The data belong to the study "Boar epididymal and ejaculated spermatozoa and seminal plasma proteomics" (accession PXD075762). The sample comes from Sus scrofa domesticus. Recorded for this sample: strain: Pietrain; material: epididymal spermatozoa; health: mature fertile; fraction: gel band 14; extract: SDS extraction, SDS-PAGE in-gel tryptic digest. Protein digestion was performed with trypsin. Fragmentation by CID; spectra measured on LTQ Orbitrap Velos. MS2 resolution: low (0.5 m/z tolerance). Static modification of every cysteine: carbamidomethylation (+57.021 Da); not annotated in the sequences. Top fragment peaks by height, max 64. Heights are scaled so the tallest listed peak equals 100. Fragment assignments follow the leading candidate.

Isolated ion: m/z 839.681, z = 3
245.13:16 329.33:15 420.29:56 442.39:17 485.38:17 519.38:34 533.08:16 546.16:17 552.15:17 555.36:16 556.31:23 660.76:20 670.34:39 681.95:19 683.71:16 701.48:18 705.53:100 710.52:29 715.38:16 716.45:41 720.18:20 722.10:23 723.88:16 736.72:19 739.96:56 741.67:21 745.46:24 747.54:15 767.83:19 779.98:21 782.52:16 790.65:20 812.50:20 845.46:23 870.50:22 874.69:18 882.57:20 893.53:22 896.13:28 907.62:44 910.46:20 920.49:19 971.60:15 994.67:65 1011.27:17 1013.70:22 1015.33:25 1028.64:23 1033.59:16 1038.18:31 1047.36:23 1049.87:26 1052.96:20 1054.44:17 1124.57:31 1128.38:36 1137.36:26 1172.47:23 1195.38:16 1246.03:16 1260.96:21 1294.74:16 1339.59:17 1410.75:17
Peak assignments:
ion	m/z
y3 +LCK	420.29
y4 +V	519.38
y6 +DA	705.53
y8 +DS	907.62
y9 +S	994.67
y17²⁺	971.60
y18²⁺ +S	1015.33
y20²⁺ +ED	1137.36
b2 +DE	245.13
b9	1047.36
b11 +YE	1339.59
b11²⁺	670.34
b12 +A	1410.75
b19²⁺	1049.87
Putative peptide: DEEDSDPCVYEALSDSDAVLCK 99%
Formula: C102H157N25O45S2
Theoretical neutral mass: 2516.0207 Da
Explained intensity: 32%
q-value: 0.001
Observed mass: 2516.021 Da
Termini: one end was not made by the enzyme